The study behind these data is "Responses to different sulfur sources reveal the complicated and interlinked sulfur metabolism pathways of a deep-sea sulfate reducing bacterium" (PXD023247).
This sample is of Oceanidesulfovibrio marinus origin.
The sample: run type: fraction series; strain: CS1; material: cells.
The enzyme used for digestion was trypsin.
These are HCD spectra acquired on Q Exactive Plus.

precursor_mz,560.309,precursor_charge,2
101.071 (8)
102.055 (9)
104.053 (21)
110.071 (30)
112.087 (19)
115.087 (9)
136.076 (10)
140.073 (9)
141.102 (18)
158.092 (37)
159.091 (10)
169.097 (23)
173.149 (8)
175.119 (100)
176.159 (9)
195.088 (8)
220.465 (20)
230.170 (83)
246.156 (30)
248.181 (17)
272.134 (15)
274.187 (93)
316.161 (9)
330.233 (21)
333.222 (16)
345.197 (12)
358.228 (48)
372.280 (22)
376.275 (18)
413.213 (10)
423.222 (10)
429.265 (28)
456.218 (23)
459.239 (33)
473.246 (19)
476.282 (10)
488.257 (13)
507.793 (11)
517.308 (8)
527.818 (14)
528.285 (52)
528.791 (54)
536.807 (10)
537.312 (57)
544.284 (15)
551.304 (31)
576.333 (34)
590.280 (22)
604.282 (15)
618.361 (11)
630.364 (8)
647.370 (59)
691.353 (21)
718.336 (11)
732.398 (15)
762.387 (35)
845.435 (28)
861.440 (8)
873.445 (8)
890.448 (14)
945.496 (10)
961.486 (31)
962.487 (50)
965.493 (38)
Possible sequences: {"(tmt)-QAFAPSGGR": 0.99}
PTMs: a TMT 6/10/11-plex tag on the N-terminus | Monoisotopic mass: 1118.6035 Da | Backbone bonds with an ion: 5 of 8 | Protein: Type I-E CRISPR-associated protein Cse1/CasA (casA, A0ABX6NCD6) | Position in protein: 157-165 | Neutral mass: 1118.603 Da
Assigned peaks: imm Q 101.071, imm R-NH3 112.087, y1-NH3 158.092, y1 175.119, tag ion 230.170, y3-NH3 272.134, a1 330.233, b1 358.228, b2 429.265, y5-NH3 456.218, y5 473.246, y6 544.284, prec-H2O 2+ 551.304, b3 576.333, b4 647.370, y7 691.353, y8 762.387, b8 945.496